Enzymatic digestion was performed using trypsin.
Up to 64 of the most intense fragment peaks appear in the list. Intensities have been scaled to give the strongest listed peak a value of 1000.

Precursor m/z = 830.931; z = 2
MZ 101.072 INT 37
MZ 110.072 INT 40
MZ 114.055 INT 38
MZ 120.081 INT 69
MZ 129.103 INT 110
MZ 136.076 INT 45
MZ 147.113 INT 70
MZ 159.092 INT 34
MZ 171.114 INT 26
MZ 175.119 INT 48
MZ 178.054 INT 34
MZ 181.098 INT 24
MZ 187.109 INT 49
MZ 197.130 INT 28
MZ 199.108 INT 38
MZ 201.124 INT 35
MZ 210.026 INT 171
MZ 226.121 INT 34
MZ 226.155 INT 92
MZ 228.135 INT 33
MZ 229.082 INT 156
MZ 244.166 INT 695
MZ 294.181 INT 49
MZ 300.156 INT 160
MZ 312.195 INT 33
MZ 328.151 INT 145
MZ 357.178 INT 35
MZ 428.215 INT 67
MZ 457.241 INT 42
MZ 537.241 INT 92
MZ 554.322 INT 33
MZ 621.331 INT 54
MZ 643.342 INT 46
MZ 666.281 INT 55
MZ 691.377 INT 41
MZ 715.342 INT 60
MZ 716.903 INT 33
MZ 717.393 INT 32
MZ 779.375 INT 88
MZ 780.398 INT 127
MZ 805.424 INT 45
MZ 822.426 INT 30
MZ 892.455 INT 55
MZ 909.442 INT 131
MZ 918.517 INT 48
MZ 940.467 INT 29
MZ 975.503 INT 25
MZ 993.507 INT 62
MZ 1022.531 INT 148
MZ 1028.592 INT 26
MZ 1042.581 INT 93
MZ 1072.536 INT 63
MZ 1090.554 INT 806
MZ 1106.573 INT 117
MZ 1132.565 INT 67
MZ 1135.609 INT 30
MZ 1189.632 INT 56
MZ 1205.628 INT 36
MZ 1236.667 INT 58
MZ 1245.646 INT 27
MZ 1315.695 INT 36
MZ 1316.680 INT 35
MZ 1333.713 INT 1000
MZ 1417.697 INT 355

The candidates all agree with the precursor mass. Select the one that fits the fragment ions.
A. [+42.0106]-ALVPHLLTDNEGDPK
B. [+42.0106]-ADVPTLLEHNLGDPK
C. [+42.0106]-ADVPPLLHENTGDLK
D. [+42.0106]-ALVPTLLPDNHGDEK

Answer B: [+42.0106]-ADVPTLLEHNLGDPK.

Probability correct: 0.99
Fragment annotation:
110.072  imm. H
114.055  b1
129.103  y1-H2O
147.113  y1
171.114  int LG
181.098  int PT-H2O
197.130  int VP
199.108  int PT
226.155  y2-H2O
228.135  int NL
229.082  b2
244.166  y2
294.181  int PTL-H2O
300.156  a3
312.195  int PTL
328.151  b3
554.322  int PTLLE
621.331  b6-H2O
643.342  y6
691.377  int PTLLEH
716.903  y13++
780.398  y7
822.426  prec-NH3++
909.442  y8
1022.531  y9
1132.565  b10
1135.609  y10
1236.667  y11
1245.646  b11
1315.695  y12-H2O
1316.680  y12-NH3
1333.713  y12
1417.697  b13